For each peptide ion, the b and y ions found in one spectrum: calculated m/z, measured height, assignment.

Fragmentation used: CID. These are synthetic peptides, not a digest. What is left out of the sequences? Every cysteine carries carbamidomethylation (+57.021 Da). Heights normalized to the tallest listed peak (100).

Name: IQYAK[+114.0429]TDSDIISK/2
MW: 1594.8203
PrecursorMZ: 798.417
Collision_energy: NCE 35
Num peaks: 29
234.145 6 y2
242.150 13 b2
347.229 13 y3
405.213 17 b3
460.313 14 y4
476.250 7 b4
560.796 14 y9++
568.765 1 b9++
575.340 7 y5
596.314 4 y10++
625.307 2 b10++
662.372 22 y6
677.846 100 y11++
681.849 2 b11++
718.388 28 b5
725.365 4 b12++
741.875 21 y12++
777.399 24 y7
819.436 8 b6
878.447 76 y8
934.463 10 b7
1021.495 3 b8
1120.584 38 y9
1136.522 10 b9
1191.622 38 y10
1249.606 16 b10
1354.685 64 y11
1362.690 24 b11
1449.722 6 b12

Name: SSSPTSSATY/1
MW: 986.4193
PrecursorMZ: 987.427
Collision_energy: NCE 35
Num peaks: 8
460.204 4 b5
528.230 5 y5
547.236 8 b6
634.268 13 b7
705.305 30 b8
726.330 100 y7
806.353 39 b9
813.362 36 y8

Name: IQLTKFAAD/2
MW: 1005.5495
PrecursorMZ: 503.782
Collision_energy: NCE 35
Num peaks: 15
205.082 3 y2
242.150 38 b2
355.234 10 b3
423.187 5 y4
437.263 6 b8++
447.240 7 y8++
456.282 4 b4
551.282 5 y5
584.377 2 b5
652.330 28 y6
731.445 2 b6
765.414 100 y7
802.482 7 b7
873.519 6 b8
893.473 2 y8

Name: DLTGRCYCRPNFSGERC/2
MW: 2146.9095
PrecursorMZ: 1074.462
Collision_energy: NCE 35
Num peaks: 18
335.150 1 y2
543.289 3 b5
561.759 1 y9++
755.314 2 y6
770.843 1 b12++
814.359 1 b13++
842.870 2 b14++
907.391 18 b15++
909.883 3 y14++
960.407 2 y15++
966.410 8 y8
985.441 100 b16++
1016.949 19 y16++
1026.413 1 b8
1182.514 2 b9
1393.610 1 b11
1540.678 1 b12
1813.774 3 b15

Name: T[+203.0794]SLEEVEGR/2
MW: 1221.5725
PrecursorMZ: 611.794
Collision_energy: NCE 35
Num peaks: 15
232.140 50 y2
361.183 70 y3
392.166 31 b2
416.214 56 y7++
459.730 2 y8++
460.251 61 y4
505.250 16 b3
589.294 65 y5
634.293 6 b4
718.337 78 y6
763.336 11 b5
831.421 100 y7
862.404 6 b6
918.453 4 y8
991.447 21 b7

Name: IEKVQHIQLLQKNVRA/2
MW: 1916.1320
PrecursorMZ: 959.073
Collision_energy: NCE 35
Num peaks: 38
345.224 3 y3
371.229 6 b3
459.267 16 y4
470.297 15 b4
471.298 4 y8++
535.327 2 y9++
587.362 25 y5
591.870 2 y10++
598.356 8 b5
601.866 3 b10++
660.399 8 y11++
665.896 5 b11++
715.421 56 y6
724.428 13 y12++
729.943 2 b12++
735.415 23 b6
773.962 25 y13++
786.965 3 b13++
828.505 40 y7
836.499 5 b14++
838.010 100 y14++
848.499 39 b7
902.531 11 y15++
914.549 33 b15++
941.589 71 y8
976.557 10 b8
1069.648 88 y9
1089.641 17 b9
1182.732 63 y10
1202.726 21 b10
1319.791 70 y11
1330.784 15 b11
1447.849 37 y12
1458.879 13 b12
1546.918 7 y13
1572.922 2 b13
1671.990 3 b14
1675.013 2 y14

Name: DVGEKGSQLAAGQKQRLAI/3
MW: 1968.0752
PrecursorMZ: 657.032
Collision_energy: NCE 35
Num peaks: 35
215.103 5 b2
272.124 4 b3
364.742 2 y6++
401.167 7 b4
428.772 2 y7++
457.283 5 y8++
457.733 9 b9++
472.324 9 y4
492.801 7 y9++
493.251 11 b10++
528.320 11 y10++
529.262 4 b5
584.862 5 y11++
586.283 100 b6
600.383 28 y5
621.310 12 b13++
648.891 4 y12++
692.407 9 y13++
720.918 44 y14++
728.478 16 y6
749.386 4 b15++
784.965 58 y15++
801.374 12 b8
827.437 5 b16++
849.487 7 y16++
856.536 5 y7
877.997 61 y17++
913.558 18 y8
914.458 14 b9
919.498 4 b18++
984.595 14 y9
985.495 12 b10
1055.632 7 y10
1056.532 7 b11
1241.612 2 b13

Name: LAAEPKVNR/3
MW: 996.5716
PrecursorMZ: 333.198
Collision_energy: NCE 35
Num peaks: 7
185.128 19 b2
256.166 3 b3
385.208 6 b4
388.230 3 y3
407.233 36 y7++
442.751 100 y8++
613.378 5 y5

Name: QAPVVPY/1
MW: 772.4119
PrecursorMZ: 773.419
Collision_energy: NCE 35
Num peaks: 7
279.134 9 y2
378.202 4 y3
396.224 3 b4
477.271 12 y4
495.293 100 b5
574.324 30 y5
592.345 2 b6

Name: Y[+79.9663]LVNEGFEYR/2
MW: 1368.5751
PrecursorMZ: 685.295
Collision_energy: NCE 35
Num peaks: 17
338.182 19 y2
357.121 31 b2
456.189 25 b3
467.225 25 y3
507.238 4 y8++
563.780 2 y9++
570.232 9 b4
614.293 9 y4
671.315 57 y5
699.275 28 b5
756.296 5 b6
800.357 30 y6
903.365 16 b7
914.400 100 y7
1013.469 40 y8
1032.407 12 b8
1195.471 7 b9

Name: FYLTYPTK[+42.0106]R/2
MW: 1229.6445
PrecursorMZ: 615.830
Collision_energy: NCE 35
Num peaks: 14
311.139 28 b2
353.698 2 y5++
424.223 15 b3
446.272 2 y3
460.764 11 y7++
525.271 20 b4
542.295 3 y8++
543.325 100 y4
688.334 32 b5
706.388 47 y5
785.387 1 b6
807.436 47 y6
920.520 37 y7
1056.540 2 b8

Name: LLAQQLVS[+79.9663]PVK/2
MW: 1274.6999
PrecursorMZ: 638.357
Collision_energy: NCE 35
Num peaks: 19
227.175 22 b2
246.181 1 y2
298.213 8 b3
343.234 20 y3
425.725 2 y7++
426.271 11 b4
489.755 6 y8++
510.232 100 y4
525.273 43 y9++
554.330 18 b5
581.815 23 y10++
609.301 32 y5
667.414 13 b6
722.385 27 y6
766.482 40 b7
850.443 10 y7
978.502 3 y8
1049.539 54 y9
1129.602 9 b10

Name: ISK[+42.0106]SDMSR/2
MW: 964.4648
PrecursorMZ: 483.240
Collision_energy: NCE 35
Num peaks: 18
175.119 7 y1
201.123 15 b2
262.151 8 y2
298.129 1 y5++
352.668 34 b6++
371.229 44 b3
383.182 76 y6++
393.191 19 y3
396.184 4 b7++
426.698 51 y7++
458.261 9 b4
508.218 19 y4
573.288 10 b5
595.250 100 y5
704.328 3 b6
765.356 45 y6
791.360 10 b7
852.388 31 y7